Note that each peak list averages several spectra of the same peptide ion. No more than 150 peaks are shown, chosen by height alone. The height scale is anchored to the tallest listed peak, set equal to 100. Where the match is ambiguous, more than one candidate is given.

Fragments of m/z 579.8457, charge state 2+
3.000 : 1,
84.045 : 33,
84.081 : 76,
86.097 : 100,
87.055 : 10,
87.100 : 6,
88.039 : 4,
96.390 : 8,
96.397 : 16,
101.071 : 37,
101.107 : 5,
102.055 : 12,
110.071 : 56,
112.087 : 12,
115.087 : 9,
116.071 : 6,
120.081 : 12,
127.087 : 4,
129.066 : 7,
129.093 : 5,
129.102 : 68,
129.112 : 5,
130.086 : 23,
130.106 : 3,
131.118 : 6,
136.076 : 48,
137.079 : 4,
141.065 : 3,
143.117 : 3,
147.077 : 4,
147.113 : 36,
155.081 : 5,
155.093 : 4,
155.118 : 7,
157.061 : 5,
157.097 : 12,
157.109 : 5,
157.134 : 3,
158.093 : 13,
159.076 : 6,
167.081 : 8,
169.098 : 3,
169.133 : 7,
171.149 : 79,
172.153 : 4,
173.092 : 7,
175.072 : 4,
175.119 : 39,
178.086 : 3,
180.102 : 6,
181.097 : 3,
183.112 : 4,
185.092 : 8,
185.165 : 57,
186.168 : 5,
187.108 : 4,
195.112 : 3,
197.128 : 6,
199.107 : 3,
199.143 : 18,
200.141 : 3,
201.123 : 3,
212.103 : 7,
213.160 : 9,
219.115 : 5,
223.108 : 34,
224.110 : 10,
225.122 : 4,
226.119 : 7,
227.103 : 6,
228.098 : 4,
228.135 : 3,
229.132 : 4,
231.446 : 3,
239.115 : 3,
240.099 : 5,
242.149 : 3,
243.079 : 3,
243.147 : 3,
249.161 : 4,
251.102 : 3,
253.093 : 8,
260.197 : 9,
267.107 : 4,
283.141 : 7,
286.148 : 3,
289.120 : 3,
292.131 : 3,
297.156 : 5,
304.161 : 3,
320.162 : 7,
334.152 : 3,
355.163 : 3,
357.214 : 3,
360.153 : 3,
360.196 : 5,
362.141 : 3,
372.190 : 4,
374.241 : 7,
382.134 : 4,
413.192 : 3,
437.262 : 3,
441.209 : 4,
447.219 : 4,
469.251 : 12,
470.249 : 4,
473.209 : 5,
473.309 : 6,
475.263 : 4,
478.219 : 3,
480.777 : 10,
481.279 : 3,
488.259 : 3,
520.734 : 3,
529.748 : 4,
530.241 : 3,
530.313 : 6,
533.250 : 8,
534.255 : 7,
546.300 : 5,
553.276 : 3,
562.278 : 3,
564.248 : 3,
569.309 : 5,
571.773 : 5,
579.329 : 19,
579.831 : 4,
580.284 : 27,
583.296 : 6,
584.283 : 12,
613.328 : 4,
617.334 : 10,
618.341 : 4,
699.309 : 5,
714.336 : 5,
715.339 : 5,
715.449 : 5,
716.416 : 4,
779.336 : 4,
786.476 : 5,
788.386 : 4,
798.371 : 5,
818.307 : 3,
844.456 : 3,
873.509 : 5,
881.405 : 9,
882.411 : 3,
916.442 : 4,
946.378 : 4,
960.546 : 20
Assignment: VVSSANKVNLK, 0.99
Modified residues: none; Elemental formula: C50H91N15O16; Theoretical neutral mass: 1157.6768 Da; Order not shown by the fragments: N6-K7
Peak assignments: 147.113 y1; 260.197 y2; 374.241 y3; 473.309 y4; 715.449 y6; 786.476 y7; 873.509 y8; 437.262 y8²⁺; 960.546 y9; 480.777 y9²⁺; 530.313 y10²⁺; 199.143 b2; 129.102 y1-H2O; 130.086 y1-NH3; 357.214 y3-NH3; 171.149 a2; 360.153 internal-SSAN; 84.081 K-NH3 immonium; 86.097 L/I immonium; 87.055 N immonium; 101.107 K immonium; 87.100 L/I immonium M+1; 130.106 y1-H2O M+1; 172.153 a2 M+1; 481.279 y9²⁺ M+1

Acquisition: The specimen is from Escherichia coli. Frag. method: HCD.